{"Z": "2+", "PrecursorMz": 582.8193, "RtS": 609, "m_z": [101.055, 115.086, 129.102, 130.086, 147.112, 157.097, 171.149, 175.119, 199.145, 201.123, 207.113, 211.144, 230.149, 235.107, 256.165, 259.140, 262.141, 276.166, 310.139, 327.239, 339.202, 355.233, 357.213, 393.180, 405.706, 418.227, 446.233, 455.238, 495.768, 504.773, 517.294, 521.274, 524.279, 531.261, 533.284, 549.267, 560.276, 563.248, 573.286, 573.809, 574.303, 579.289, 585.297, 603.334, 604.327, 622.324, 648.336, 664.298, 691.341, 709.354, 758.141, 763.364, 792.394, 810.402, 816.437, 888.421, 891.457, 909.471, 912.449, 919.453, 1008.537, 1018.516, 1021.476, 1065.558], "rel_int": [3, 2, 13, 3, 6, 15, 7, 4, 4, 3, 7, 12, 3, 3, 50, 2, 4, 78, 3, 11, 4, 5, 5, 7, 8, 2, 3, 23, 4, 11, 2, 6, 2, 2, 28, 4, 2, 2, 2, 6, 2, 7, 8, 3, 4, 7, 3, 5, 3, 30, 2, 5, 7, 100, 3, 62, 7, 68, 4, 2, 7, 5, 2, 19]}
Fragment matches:
147.112 y1
262.141 y2
393.180 y3
521.274 y4
622.324 y5
709.354 y6
810.402 y7
405.706 y7++
909.471 y8
455.238 y8++
1008.537 y9
504.773 y9++
1065.558 y10
533.284 y10++
157.097 b2
256.165 b3
355.233 b4
1018.516 b10
130.086 y1-NH3
691.341 y6-H2O
792.394 y7-H2O
891.457 y8-H2O
446.233 y8-H2O++
495.768 y9-H2O++
524.279 y10-H2O++
129.102 a2
327.239 a4
573.809 p-H2O++
574.303 p-NH3++
171.149 internal VV-CO
199.145 internal VV
201.123 internal VT
230.149 internal TK
357.213 internal GVVT
418.227 internal TSTK
Proposed peptides:
1. VGVVTSTKMDK (prob. 0.99)
Mods: none; Calculated mass: 1163.6220 Da; Bond coverage: 10 of 10; From protein: Small ribosomal subunit protein uS17 (rpsQ, B2UMT0); Position in protein: 18-28; Organism: Akkermansia muciniphila; Observed mass: 1163.624 Da; Order taken from the database: none

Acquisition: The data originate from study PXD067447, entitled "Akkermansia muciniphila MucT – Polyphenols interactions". The sample originates from Akkermansia muciniphila ATCC BAA-835. Conditions of this sample: strain: MucT (ATCC BAA-835); material: cells; medium: basal medium; treatment: vehicle control; time: 12 h. Protease: trypsin. Spectra were recorded on Orbitrap Exploris 480 using HCD fragmentation.